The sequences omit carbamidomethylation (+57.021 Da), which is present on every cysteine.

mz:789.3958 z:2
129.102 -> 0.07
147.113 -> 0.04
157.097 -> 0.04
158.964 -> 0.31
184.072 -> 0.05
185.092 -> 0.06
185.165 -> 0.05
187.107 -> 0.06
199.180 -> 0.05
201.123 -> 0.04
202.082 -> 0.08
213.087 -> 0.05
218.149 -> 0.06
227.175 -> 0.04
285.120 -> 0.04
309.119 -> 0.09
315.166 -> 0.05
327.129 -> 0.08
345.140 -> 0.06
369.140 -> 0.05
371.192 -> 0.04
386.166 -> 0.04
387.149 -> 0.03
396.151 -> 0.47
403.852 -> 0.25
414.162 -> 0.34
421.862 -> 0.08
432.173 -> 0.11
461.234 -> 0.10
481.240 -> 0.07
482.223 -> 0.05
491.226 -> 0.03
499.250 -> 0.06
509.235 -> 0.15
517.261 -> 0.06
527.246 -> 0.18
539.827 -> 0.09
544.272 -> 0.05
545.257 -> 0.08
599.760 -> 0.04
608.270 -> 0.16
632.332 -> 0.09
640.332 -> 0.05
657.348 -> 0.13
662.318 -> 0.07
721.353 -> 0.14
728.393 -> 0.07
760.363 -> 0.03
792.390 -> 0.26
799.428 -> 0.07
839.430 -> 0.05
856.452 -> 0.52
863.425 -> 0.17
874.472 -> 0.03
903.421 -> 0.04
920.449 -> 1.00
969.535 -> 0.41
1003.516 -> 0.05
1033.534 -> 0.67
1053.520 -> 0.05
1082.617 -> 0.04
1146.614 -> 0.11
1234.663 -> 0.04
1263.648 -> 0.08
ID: ETNSLLGAAIM(ox)NEAK [high, 99%]
Molecular formula: C65H112N18O25S
Mass error: +0.2 ppm
Bond coverage: 11 of 14
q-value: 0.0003
Protein match: 30S ribosomal protein S3ae (rps3ae, A0A060HH27)
Residues: 180-194
Taxon: Nitrososphaera viennensis
Neutral mass: 1576.777 Da
Order not fixed by the main ion series: E1-N3, N12-E13
Fragment ions: 920.449 y9 | 1033.534 y10 | 856.452 y9-64 | 969.535 y10-64 | 414.162 b4-18 | 792.390 y7 | 527.246 b5-18 | 863.425 y8 | 608.270 y5 | 721.353 y6 | 432.173 b4 | 1146.614 y11 | 461.234 y4 | 327.129 b3-18 | 202.082 NS internal | 545.257 b5 | 799.428 y8-64 | 728.393 y7-64 | 129.102 y1-18 | 345.140 b3 | 517.261 a5 | 218.149 y2 | 640.332 b6-18 | 213.087 b2-18 | 315.166 NSL internal | 544.272 y5-64 | 199.180 LL-28 internal | 839.430 b9-18 | 184.072 NS-18 internal | 201.123 y2-17 | 227.175 LL internal | 147.113 y1 | 903.421 y9-17 | 1082.617 y11-64

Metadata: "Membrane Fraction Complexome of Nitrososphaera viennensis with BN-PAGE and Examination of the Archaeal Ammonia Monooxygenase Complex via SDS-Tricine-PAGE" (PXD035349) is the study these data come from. The sample analysed here came from Nitrososphaera viennensis EN76. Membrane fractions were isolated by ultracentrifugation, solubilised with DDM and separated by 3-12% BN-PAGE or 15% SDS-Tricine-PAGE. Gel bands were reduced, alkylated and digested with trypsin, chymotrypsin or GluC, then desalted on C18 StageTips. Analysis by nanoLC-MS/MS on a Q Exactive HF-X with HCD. Experimental condition: strain: EN76; material: membrane fraction; medium: freshwater medium with ammonium chloride and pyruvate; setting: continuous bioreactor culture; extract: n-dodecyl-beta-D-maltoside solubilised membrane proteins, gel bands. Cleaved with trypsin. These are deconvoluted peaks, so an ion of higher charge, the precursor included, can appear at its 1+ m/z.